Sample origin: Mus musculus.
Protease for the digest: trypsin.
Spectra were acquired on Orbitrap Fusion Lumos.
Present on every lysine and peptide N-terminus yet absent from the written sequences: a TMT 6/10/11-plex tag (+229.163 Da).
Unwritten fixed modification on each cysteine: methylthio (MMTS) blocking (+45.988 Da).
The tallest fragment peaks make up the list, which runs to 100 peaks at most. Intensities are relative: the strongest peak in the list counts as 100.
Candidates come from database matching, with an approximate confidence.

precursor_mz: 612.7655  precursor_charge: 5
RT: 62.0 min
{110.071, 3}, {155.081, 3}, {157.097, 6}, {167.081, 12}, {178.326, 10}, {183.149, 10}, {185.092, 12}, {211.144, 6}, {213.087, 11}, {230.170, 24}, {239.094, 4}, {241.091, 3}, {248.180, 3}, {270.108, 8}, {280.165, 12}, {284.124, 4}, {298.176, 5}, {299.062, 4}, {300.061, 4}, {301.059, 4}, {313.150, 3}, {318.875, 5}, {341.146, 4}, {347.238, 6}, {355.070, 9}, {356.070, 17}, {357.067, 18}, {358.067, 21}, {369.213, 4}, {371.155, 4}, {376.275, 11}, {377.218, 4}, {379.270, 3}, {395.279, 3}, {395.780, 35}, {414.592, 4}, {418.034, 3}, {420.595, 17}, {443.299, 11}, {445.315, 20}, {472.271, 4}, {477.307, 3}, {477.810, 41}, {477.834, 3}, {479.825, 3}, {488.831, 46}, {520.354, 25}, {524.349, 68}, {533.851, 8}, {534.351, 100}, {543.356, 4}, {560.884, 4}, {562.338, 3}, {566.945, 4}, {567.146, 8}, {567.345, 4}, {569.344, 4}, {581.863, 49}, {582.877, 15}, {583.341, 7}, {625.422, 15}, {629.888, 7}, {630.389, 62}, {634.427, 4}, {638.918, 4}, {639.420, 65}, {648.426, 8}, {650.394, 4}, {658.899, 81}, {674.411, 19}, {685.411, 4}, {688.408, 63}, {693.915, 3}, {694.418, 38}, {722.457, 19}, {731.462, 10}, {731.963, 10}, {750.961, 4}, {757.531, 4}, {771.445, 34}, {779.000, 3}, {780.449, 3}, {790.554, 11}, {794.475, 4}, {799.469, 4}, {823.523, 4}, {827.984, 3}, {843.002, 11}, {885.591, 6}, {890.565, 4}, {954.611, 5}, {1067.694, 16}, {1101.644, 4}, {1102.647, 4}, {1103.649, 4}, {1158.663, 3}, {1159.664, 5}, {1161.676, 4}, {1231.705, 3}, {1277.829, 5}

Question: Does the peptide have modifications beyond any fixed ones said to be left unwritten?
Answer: Yes, it carries phosphorylation on S5.

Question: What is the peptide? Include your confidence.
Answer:
- VKAQS(+79.97)LPLPSLAGPDASVGKK: 0.99

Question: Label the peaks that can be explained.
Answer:
y1: 376.28
y3: 790.55
y3 2+: 395.78
y4 2+: 445.32
y5 2+: 488.83
y6 2+: 524.35
y7 2+: 581.86
y8 2+: 630.39
y8 3+: 420.60
y9 2+: 658.90
y10 2+: 694.42
y11 2+: 750.96
y12 2+: 794.48
y13 2+: 843.00
y13 3+: 562.34
b3: 757.53
b3 2+: 379.27
b4: 885.59
b4 2+: 443.30
b6 2+: 583.34
b8 2+: 688.41
b10 2+: 780.45
y5-H2O 2+: 479.83
y10-H2O 2+: 685.41
b5-H3PO4: 954.61
b5-H3PO4 2+: 477.81
b6-H3PO4: 1067.69
b6-H3PO4 2+: 534.35
b7-H3PO4 2+: 582.88
b8-H3PO4: 1277.83
b8-H3PO4 2+: 639.42
b10-H3PO4 2+: 731.46
b10-H2O 2+: 771.45
b11-H2O 2+: 827.98
b12-H3PO4 2+: 823.52
internal GP: 155.08
internal VG: 157.10
internal PS-H2O: 167.08
internal LP-CO: 183.15
internal PS: 185.09
internal LP: 211.14
internal PD: 213.09
internal GPD: 270.11
internal LPS-H2O: 280.17
internal PDA: 284.12
internal LPS: 298.18
internal AGPD: 341.15
internal PSLA: 369.21
internal PDAS: 371.16
cleaved tag: 230.17
b10-H3PO4 2+ iso1: 731.96

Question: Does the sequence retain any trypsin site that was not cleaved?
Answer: Count: 2. Location: after K2 and K20.

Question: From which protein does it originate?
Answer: Spectrin beta chain (Sptb, Q3UGX2), residues 2296 to 2316.

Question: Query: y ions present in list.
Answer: y1, y3, y4, y5, y6, y7, y8, y9, y10, y11, y12 and y13.

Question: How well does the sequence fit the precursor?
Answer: The calculated m/z comes out at 612.7666, for an error of -1.8 ppm.